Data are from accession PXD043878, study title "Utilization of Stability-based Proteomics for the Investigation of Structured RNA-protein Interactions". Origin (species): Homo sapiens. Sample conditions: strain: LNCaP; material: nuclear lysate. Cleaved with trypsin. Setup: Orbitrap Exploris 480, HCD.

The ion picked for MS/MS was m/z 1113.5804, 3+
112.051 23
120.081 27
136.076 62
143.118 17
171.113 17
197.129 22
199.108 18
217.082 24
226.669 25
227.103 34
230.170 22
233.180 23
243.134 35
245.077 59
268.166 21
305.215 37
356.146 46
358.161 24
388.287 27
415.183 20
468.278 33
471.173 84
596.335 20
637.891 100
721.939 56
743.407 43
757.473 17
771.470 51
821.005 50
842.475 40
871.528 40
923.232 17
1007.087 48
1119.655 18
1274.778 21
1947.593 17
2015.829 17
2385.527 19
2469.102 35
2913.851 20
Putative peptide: (tmtpro)-YGAFVK(tmtpro)PAVVTVGDFPEEDYGLDEI, 0.90
Elemental formula: C143[13C]14H234N28[15N]4O47
Monoisotopic mass: 3337.7255 Da
Intensity explained: 77%
Cleavages seen: 10 of 24
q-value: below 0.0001
Measured neutral mass: 3337.719 Da
Order not shown by the fragments: G2-A3, P7-A8, V12-D14, F15-I25
Interpreted peaks:
112.051 23 unassigned
120.081 27 F immonium
136.076 62 Y immonium
143.118 17 int AV-CO
171.113 17 int AV
197.129 22 unassigned
199.108 18 int PE-CO
217.082 24 int ED-CO
226.669 25 unassigned
227.103 34 int PE
230.170 22 unassigned
233.180 23 unassigned
243.134 35 y2-H2O
245.077 59 int ED
268.166 21 int PAV
305.215 37 whole tag
356.146 46 int PEE
358.161 24 y3-H2O
388.287 27 unassigned
415.183 20 int GLDE
468.278 33 b1
471.173 84 int PEED
596.335 20 b3
637.891 100 b6^2
721.939 56 b8^2
743.407 43 b4
757.473 17 unassigned
771.470 51 b9^2
821.005 50 b10^2
842.475 40 b5
871.528 40 b11^2
923.232 17 unassigned
1007.087 48 b14^2
1119.655 18 unassigned
1274.778 21 b6
1947.593 17 unassigned
2015.829 17 unassigned
2385.527 19 unassigned
2469.102 35 unassigned
2913.851 20 unassigned